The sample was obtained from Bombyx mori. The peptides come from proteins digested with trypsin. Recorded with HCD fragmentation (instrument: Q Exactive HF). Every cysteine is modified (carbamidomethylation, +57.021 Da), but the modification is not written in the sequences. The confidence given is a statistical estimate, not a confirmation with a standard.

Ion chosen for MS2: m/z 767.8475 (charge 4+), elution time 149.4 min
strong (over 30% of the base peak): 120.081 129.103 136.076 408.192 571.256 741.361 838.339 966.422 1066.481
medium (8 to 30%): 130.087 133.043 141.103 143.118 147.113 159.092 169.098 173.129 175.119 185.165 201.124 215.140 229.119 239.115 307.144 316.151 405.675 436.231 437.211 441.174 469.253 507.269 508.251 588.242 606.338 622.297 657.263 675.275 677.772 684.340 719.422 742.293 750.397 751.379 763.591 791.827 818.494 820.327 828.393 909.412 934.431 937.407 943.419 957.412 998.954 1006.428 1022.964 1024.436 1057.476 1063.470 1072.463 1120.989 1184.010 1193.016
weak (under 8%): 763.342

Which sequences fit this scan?
STHDFSYVSLDITHTYEEDSGIYTCK - 99%

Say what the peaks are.
120.08: immonium F, 129.10: y1-H2O, 130.09: y1-NH3, 133.04: immonium C(cam), 136.08: immonium Y, 147.11: y1, 173.13: int(SL-CO), 201.12: int(SL), 215.14: int(IT), 229.12: int(LD), 239.12: int(TH), 307.14: y2, 316.15: int(SLD), 408.19: y3, 441.17: b4, 571.26: y4, 588.24: b5, 657.26: b6-H2O, 675.28: b6, 684.34: y5, 741.36: y6, 763.34: prec-H2O 4+, 763.59: prec-NH3 4+, 820.33: b7-H2O, 828.39: y7, 838.34: b7, 909.41: a8, 934.43: b16 2+, 937.41: b8, 943.42: y8, 957.41: y16-H2O 2+, 966.42: y16 2+, 998.95: b17 2+, 1006.43: b9-H2O, 1022.96: y17 2+, 1024.44: b9, 1057.48: y18-H2O 2+, 1063.47: b18 2+, 1066.48: y18 2+, 1072.46: y9, 1120.99: b19 2+, 1184.01: b21-H2O 2+, 1193.02: b21 2+

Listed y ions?
y1, y2, y3, y4, y5, y6, y7, y8, y9, y16, y17 and y18.

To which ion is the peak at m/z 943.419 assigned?
m/z 943.419, ion y8, the last 8 residues (DSGIYTCK), charge 1+.